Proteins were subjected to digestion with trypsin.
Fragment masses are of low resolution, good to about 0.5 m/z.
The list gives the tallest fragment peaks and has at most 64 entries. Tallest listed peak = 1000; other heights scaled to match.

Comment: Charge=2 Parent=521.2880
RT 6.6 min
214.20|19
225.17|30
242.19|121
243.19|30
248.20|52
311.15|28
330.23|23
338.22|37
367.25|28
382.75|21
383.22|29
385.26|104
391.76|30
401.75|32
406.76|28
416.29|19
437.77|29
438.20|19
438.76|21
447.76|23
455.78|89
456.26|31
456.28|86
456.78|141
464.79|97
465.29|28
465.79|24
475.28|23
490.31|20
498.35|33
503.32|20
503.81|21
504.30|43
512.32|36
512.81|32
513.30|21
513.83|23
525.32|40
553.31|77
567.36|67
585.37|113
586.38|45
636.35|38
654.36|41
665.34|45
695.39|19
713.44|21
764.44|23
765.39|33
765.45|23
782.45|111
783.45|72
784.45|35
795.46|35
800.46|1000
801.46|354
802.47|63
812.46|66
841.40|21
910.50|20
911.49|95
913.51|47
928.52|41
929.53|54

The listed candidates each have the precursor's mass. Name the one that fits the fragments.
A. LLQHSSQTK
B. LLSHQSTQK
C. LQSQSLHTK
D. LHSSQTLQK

Choice C, LQSQSLHTK.

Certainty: 99%
Annotated peaks: 248.20: y2; 385.26: y3; 498.35: y4; 585.37: y5; 713.44: y6; 800.46: y7; 928.52: y8; 464.79: y8^2; 242.19: b2; 367.25: y3-18; 567.36: y5-18; 695.39: y6-18; 782.45: y7-18; 910.50: y8-18; 911.49: y8-17; 455.78: y8-18^2; 225.17: b2-17; 311.15: b3-18; 214.20: a2; 586.38: y5 iso1; 801.46: y7 iso1